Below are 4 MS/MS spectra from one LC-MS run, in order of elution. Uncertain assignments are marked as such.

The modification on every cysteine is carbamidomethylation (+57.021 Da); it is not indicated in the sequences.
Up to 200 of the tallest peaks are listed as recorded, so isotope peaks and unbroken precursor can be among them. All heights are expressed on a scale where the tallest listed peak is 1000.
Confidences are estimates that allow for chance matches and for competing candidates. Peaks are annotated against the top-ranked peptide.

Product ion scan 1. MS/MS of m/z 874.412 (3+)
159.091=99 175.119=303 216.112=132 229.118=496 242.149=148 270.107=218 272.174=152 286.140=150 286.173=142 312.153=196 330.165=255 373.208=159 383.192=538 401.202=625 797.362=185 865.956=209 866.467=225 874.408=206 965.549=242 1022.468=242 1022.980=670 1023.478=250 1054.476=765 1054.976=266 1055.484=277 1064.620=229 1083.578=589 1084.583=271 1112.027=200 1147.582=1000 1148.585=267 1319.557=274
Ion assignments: 175.119 -> y(1); 1147.582 -> y(11); 1054.476 -> y(20)++; 229.118 -> b(2); 330.165 -> b(3); 401.202 -> b(4); 373.208 -> y(7)-H2O++; 1083.578 -> y(11)-CH4SO; 312.153 -> b(3)-H2O; 383.192 -> b(4)-H2O; 874.408 -> prec+++; 242.149 -> internal-VAA; 286.173 -> internal-TAI; 159.091 -> W immonium; 1054.976 -> y(20)++ isotope; 1055.484 -> y(20)++ 2nd isotope; 1084.583 -> y(11)-CH4SO isotope; 1148.585 -> y(11) isotope
Rank 1: IDTAISSM[Oxidation]AWGTSHPGTESM[Oxidation]VAALR
Reliability: 0.90

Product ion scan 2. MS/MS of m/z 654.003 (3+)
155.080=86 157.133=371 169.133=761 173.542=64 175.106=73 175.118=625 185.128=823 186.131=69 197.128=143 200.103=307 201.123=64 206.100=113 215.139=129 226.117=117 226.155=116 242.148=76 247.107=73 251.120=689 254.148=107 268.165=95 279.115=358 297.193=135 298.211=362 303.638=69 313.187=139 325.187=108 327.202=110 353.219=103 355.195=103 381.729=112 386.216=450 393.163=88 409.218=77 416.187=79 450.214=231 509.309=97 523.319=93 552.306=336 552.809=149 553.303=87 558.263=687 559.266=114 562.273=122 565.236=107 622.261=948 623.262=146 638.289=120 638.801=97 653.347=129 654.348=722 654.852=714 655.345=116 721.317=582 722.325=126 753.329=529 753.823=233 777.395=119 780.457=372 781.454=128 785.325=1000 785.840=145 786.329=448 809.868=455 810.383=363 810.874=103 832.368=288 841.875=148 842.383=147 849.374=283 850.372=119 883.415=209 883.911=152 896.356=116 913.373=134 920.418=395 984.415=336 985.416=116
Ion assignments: 175.118 -> y(1); 450.214 -> y(3); 565.236 -> y(4); 622.261 -> y(5); 785.325 -> y(6); 393.163 -> y(6)++; 913.373 -> y(7); 984.415 -> y(8); 185.128 -> b(2); 298.211 -> b(3); 523.319 -> b(6); 780.457 -> b(9); 386.216 -> y(3)-CH4SO; 558.263 -> y(5)-CH4SO; 896.356 -> y(7)-NH3; 920.418 -> y(8)-CH4SO; 157.133 -> a(2); 226.117 -> internal-AGP; 242.148 -> internal-LAG; 254.148 -> internal-GPV; 268.165 -> internal-PVA; 313.187 -> internal-ALAG; 325.187 -> internal-AGPV; 355.195 -> internal-GPVT; 186.131 -> b(2) isotope; 559.266 -> y(5)-CH4SO isotope; 623.262 -> y(5) isotope; 781.454 -> b(9) isotope; 786.329 -> y(6) isotope; 985.416 -> y(8) isotope
Rank 1: IALAGPVTGPVAQYGDM[Oxidation]QR
Reliability: 0.99

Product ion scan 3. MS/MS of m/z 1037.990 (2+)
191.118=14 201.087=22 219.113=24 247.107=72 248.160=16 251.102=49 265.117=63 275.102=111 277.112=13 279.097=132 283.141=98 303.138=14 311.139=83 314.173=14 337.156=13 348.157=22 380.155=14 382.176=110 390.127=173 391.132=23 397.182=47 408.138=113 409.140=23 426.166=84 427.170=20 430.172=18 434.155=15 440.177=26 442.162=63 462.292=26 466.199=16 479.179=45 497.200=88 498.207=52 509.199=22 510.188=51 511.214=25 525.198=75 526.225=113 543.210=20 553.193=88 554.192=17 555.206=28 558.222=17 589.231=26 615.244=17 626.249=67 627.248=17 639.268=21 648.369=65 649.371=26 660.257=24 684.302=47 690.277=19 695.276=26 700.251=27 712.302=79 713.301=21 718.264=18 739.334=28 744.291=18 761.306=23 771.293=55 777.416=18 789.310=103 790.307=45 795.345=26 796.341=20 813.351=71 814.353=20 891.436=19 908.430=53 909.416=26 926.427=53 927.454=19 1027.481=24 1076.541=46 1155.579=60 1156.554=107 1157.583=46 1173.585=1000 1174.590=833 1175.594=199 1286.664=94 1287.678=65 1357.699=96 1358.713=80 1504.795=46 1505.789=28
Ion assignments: 248.160 -> y(2); 462.292 -> y(4); 648.369 -> y(5); 777.416 -> y(6); 1076.541 -> y(9); 1173.585 -> y(10); 1286.664 -> y(11); 1357.699 -> y(12); 1504.795 -> y(13); 408.138 -> b(3); 718.264 -> b(5); 789.310 -> b(6); 1155.579 -> y(10)-H2O; 1156.554 -> y(10)-NH3; 275.102 -> b(2)-H2O; 390.127 -> b(3)-H2O; 553.193 -> b(4)-H2O; 700.251 -> b(5)-H2O; 771.293 -> b(6)-H2O; 265.117 -> a(2); 690.277 -> a(5); 191.118 -> internal-FA-CO; 219.113 -> internal-FA; 251.102 -> internal-YD-CO; 279.097 -> internal-YD; 283.141 -> internal-PGQ; 311.139 -> internal-YF; 382.176 -> internal-YFA; 397.182 -> internal-PGQN; 426.166 -> internal-DYF; 430.172 -> internal-NEW; 442.162 -> internal-YDY; 497.200 -> internal-DYFA; 526.225 -> internal-PGQNE; 589.231 -> internal-YDYF; 712.302 -> internal-PGQNEW; 391.132 -> b(3)-H2O isotope; 409.140 -> b(3) isotope; 427.170 -> internal-DYF isotope; 498.207 -> internal-DYFA isotope; 554.192 -> b(4)-H2O isotope; 649.371 -> y(5) isotope; 713.301 -> internal-PGQNEW isotope; 790.307 -> b(6) isotope; 1174.590 -> y(10) isotope; 1175.594 -> y(10) 2nd isotope; 1287.678 -> y(11) isotope; 1358.713 -> y(12) isotope; 1505.789 -> y(13) isotope
Rank 1: EYDYFAIPGQNEWTLTK
Reliability: 0.99

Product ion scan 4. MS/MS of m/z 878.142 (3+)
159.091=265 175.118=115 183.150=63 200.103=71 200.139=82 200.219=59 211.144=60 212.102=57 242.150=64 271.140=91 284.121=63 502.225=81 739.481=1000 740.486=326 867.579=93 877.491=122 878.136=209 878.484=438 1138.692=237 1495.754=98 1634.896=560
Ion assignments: 175.118 -> y(1); 739.481 -> y(7); 867.579 -> y(8); 1138.692 -> y(11); 502.225 -> b(4); 878.136 -> prec+++; 183.150 -> internal-PI-CO; 200.139 -> internal-AK; 211.144 -> internal-PI; 242.150 -> internal-QL; 159.091 -> W immonium; 740.486 -> y(7) isotope
Rank 1: VDWTQLDHVTEAVAEAKPILAGIR
Reliability: 0.60

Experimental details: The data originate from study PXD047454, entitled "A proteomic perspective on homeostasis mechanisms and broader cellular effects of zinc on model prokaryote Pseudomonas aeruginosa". Origin (species): Pseudomonas aeruginosa PAO1. Sample details: material: cells; medium: M9 minimal medium; time: 16 h (mid-log phase). Digestion of the proteins employed trypsin. Instrument: Q Exactive.